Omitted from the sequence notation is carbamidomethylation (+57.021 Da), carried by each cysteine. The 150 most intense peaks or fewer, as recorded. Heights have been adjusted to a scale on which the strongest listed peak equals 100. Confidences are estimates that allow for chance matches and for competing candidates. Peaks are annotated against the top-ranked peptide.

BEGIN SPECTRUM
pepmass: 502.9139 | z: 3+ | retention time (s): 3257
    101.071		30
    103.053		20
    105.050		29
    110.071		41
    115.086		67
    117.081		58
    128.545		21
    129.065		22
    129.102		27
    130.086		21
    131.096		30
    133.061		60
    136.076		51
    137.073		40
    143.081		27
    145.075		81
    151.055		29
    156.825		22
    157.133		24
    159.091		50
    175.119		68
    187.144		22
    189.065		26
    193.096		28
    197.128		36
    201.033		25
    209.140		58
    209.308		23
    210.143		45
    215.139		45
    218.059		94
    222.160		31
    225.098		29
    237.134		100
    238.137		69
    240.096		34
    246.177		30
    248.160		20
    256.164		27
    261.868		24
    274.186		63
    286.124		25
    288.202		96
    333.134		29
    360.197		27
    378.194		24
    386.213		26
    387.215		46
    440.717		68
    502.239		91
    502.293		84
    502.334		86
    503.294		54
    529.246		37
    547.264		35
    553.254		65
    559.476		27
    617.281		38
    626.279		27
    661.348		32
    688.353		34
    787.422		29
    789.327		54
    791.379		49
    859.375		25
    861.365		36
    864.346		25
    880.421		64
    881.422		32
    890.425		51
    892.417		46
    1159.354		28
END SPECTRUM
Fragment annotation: 175.119 y1 +R, 288.202 y2 +L, 880.421 y7, 440.717 y7(2+), 626.279 y10(2+) +EQN, 143.081 b2 +AA, 256.164 b3 +I, 553.254 y9-NH3(2+), 617.281 y10-H2O(2+), 115.086 a2, 101.071 immonium Q, 110.071 immonium H, 881.422 y7 13C
Matches:
1. AAIEQNPQDHDLR - 0.90
Mods: none; Molecular formula: C62H99N21O23; Precursor mass error: -1.6 ppm; Backbone bonds with an ion: 5 of 12; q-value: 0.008; Source protein: J domain-containing protein (LOC112278813, A0A2K1L0V2); Protein positions: 381-393; Organism: Physcomitrium patens; Stretches of unproven order: E4-N6, P7-D11

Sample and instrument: Taxon: Physcomitrium patens. Sample details: material: protonema; treatment: low light; mixed genotypes: wild type background (plastid roGFP2 sensor line) and gr1 knockout. Digestion protease: trypsin. For these measurements the instrument was Q Exactive and fragmentation was done by HCD.